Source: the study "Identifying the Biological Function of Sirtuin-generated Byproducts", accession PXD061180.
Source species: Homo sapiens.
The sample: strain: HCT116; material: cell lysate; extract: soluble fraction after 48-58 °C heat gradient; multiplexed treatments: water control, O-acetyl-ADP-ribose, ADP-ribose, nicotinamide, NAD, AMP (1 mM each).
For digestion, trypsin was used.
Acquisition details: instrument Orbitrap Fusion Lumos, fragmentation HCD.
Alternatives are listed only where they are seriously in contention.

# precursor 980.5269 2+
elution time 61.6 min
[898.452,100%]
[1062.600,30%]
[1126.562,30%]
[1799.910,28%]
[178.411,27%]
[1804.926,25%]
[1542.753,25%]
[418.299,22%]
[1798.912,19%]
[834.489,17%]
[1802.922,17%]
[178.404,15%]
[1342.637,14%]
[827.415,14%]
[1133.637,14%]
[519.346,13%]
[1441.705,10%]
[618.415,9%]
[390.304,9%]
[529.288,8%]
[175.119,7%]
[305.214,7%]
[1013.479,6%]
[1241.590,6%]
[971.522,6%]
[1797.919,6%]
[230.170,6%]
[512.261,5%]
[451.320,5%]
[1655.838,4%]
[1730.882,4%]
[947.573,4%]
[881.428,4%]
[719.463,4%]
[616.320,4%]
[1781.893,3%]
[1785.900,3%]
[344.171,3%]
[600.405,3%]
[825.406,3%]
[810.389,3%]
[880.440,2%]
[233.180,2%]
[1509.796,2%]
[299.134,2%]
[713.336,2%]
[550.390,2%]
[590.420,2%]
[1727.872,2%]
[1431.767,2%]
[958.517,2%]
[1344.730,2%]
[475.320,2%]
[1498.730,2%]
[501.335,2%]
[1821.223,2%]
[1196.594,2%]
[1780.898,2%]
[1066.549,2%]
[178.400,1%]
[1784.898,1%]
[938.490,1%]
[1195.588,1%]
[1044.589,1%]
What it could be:
1) (+304.21)-LTVTDLDAPNSPAWR | near certain
Calculated mass: 1959.0386 Da | Share of listed intensity explained: 67% | Backbone bonds with an ion: 11 of 14 | Protein: Cadherin-3 (CDH3, P22223) | Protein's organism: Homo sapiens
Ions assigned: 175.119 y1 +R, 529.288 y4 +PAW, 616.320 y5 +S, 827.415 y7 +PN, 898.452 y8 +A, 1013.479 y9 +D, 1126.562 y10 +L, 1241.590 y11 +D, 1342.637 y12 +T, 1441.705 y13 +V, 1542.753 y14 +T, 418.299 b1 +(+304.21)-L, 519.346 b2 +T, 618.415 b3 +V, 719.463 b4 +T, 834.489 b5 +D, 947.573 b6 +L, 1062.600 b7 +D, 1133.637 b8 +A, 1344.730 b10 +PN, 1431.767 b11 +S, 344.171 y2-NH3, 512.261 y4-NH3, 713.336 y6-NH3, 810.389 y7-NH3, 880.440 y8-H2O, 881.428 y8-NH3, 501.335 b2-H2O, 600.405 b3-H2O, 1044.589 b7-H2O, 390.304 a1, 590.420 a3, 971.522 parent-H2O 2+, 299.134 internal-PNS, 305.214 cleaved tag